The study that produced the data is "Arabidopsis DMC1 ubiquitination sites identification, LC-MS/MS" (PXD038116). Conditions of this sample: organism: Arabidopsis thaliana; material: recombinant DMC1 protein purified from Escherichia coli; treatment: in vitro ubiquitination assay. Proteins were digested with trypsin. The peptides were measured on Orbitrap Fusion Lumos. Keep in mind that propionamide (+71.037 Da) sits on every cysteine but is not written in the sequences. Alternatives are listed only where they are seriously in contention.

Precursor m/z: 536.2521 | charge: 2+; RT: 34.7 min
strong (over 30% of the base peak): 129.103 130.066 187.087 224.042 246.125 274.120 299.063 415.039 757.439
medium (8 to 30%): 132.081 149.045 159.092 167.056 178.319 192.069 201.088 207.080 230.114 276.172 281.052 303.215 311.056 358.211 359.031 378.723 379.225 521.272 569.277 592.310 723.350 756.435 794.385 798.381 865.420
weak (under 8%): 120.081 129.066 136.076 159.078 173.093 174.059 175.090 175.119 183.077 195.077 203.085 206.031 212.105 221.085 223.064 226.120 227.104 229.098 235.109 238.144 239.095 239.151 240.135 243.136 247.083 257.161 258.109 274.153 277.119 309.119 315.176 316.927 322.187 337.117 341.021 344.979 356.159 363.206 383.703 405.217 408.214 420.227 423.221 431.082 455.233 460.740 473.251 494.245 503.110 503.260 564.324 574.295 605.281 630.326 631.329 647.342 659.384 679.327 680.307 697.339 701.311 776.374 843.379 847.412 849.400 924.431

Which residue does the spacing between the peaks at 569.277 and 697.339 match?
Gap: 128.062 | Match: glutamine (Q) | Residue mass: 128.059

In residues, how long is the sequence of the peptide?
Residues: 9.

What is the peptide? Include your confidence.
- SWTQKYAMG (prob. 99%)

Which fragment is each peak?
246.125 a2
274.120 b2
798.381 y7
865.420 b7
207.080 y2
521.272 int(TQKY)
569.277 y5
794.385 b6
159.092 Imm-W
358.211 int(TQK)
776.374 b6-H2O
697.339 y6
136.076 Imm-Y
680.307 y6-NH3
494.245 int(KYAM)
847.412 b7-H2O
363.206 int(KYA)
420.227 int(QKY)
631.329 b5

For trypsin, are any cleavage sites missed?
The enzyme failed to cut after K5, giving a count of 1.

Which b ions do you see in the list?
b2, b5, b6 and b7.

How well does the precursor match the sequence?
By calculation the m/z is 536.2500, which means an error of +3.9 ppm.

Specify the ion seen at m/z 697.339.
m/z 697.339 represents y6, namely the last 6 residues (QKYAMG), charge 1+.